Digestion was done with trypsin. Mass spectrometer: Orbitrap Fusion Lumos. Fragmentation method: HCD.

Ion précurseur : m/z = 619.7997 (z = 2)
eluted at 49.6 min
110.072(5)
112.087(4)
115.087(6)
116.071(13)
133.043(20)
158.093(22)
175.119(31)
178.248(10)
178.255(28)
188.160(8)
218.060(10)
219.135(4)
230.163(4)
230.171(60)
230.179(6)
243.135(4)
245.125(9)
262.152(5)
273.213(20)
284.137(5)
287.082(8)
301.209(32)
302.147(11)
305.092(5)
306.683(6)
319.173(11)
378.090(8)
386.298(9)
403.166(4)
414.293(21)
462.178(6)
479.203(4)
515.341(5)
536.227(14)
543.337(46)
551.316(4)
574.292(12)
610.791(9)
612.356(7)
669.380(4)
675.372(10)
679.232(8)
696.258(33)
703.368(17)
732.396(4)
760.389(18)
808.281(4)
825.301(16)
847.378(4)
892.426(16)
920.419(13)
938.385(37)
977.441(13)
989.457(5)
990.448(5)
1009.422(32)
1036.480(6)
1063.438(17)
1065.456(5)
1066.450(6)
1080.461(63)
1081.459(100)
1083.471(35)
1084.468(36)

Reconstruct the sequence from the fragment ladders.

The precursor is at m/z 619.7997, its charge is 2+, and its neutral mass is 1237.585 Da.

y ladder (C-terminus first), start = water + proton (19.018):
y1 175.119: +156.101 = R
y2 262.152: +87.033 = S
y3 319.173: +57.021 = G
y4 479.203: +160.030 = C(+57.02)
y5 536.227: +57.024 = G
y6 696.258: +160.031 = C(+57.02)
y7 825.301: +129.043 = a mass that would fit E
y8 938.385: +113.084 = L/I
From: last y ion; to: whole peptide (MH+); difference: 300.21 = A with the terminal +229.16

b series, read from the N-terminus, starting from a proton (1.007):
b1 301.209: +300.202 = A with the terminal +229.16
b2 414.293: +113.084 = L/I
b3 543.337: +129.044 = a mass that would fit E
b4 703.368: +160.031 = C(+57.02)
b5 760.389: +57.021 = G
b6 920.419: +160.030 = C(+57.02)
b7 977.441: +57.022 = G
(MH+ - H2O) less the final b ion: 243.14 = tentatively R + S, order unknown

Result: [TMT6plex]-AL[129.044]C[Carbamidomethyl]GC[Carbamidomethyl]GSR, incomplete where a mass is shown. L = Leu or Ile.

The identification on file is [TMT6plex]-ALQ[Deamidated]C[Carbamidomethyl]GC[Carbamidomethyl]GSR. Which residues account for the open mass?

129.044: Q[Deamidated], 129.043 by calculation
Calculated mass 1237.575 Da; observed 1237.585 Da.

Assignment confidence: confident
Peak annotations: 175.119 is y1, 262.152 is y2, 319.173 is y3, 479.203 is y4, 536.227 is y5, 696.258 is y6, 825.301 is y7, 938.385 is y8, 301.209 is b1, 414.293 is b2, 543.337 is b3, 703.368 is b4, 760.389 is b5, 920.419 is b6, 977.441 is b7, 158.093 is y1-17, 245.125 is y2-17, 302.147 is y3-17, 462.178 is y4-17, 679.232 is y6-17, 808.281 is y7-17, 273.213 is a1, 386.298 is a2, 515.341 is a3, 675.372 is a4, 732.396 is a5, 892.426 is a6, 610.791 is precursor-18^2, 218.060 is internal-C[Carbamidomethyl]G, 243.135 is internal-LQ[Deamidated], 287.082 is internal-C[Carbamidomethyl]GS-18, 305.092 is internal-C[Carbamidomethyl]GS, 378.090 is internal-C[Carbamidomethyl]GC[Carbamidomethyl], 403.166 is internal-LQ[Deamidated]C[Carbamidomethyl], 112.087 is immonium R-17, 133.043 is immonium C(cam), 230.171 is whole tag